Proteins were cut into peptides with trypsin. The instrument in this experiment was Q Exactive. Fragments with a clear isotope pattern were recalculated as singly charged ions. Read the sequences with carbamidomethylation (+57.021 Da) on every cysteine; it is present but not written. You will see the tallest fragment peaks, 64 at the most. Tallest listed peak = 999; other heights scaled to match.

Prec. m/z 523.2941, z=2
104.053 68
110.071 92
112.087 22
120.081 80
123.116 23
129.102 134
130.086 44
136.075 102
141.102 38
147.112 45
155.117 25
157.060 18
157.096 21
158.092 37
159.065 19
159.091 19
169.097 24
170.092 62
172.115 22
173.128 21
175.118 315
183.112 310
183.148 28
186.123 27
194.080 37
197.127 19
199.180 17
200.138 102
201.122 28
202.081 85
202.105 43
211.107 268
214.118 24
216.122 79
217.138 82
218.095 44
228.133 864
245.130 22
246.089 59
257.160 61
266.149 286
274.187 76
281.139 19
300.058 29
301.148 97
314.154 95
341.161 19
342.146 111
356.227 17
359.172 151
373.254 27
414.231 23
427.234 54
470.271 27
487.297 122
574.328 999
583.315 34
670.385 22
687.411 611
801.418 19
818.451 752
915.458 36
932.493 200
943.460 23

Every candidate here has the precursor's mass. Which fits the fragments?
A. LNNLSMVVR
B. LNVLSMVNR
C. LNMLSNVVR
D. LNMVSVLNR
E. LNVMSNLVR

C fits best.

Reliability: 0.99
Interpreted peaks:
175.118	y1
274.187	y2
373.254	y3
487.297	y4
574.328	y5
687.411	y6
818.451	y7
932.493	y8
228.133	b2
359.172	b3
158.092	y1-NH3
257.160	y2-NH3
356.227	y3-NH3
470.271	y4-NH3
670.385	y6-NH3
801.418	y7-NH3
211.107	b2-NH3
341.161	b3-H2O
342.146	b3-NH3
200.138	a2
173.128	int LS-CO
183.112	int LS-H2O
186.123	int NV-CO
201.122	int LS
202.081	int SN
214.118	int NV
217.138	int ML-CO
218.095	int NM-CO
245.130	int ML
246.089	int NM
301.148	int SNV
414.231	int LSNV
104.053	immonium M
112.087	immonium R-NH3